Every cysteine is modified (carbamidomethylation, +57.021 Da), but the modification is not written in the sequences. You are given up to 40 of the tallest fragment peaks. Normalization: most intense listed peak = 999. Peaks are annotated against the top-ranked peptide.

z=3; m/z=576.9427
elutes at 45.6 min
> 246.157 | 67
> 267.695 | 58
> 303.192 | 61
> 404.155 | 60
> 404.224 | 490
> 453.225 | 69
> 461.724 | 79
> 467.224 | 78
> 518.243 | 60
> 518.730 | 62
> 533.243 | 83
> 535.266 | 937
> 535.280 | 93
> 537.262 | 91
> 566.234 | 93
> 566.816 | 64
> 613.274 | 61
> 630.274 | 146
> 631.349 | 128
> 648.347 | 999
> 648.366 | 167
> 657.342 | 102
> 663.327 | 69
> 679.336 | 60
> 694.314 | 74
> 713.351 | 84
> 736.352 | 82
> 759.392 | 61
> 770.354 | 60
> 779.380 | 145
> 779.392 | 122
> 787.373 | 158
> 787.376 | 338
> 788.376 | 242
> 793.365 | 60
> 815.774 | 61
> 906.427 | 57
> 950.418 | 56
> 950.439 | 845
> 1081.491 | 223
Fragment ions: 246.157 y2 +AR | 404.224 y4 +TG | 535.266 y5 +M | 648.347 y6 +L | 779.392 y7 +M | 787.373 b8 | 950.439 b9 +Y | 1081.491 b10 +M | 518.243 y5-NH3 | 613.274 b6-H2O | 770.354 b8-NH3
Best candidate: GGSWKDVGYMLMTGAR (good, 90%)
Elemental formula: C75H117N21O22S2
Calculated mass: 1727.8123 Da
Mass error: -3.5 ppm
Backbone bonds with an ion: 6 of 15
Protein: Gliding motility lipoprotein GldK (gldK, A0A3M7L8S6)
Residues: 424-439
Neutral mass: 1727.806 Da

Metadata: Sample: Chryseobacterium nematophagum. Experimental condition: material: culture supernatant (secreted proteins); genotype: wild type; time: overnight culture; extract: TCA precipitation. Cleaved with trypsin. Instrument used: timsTOF HT.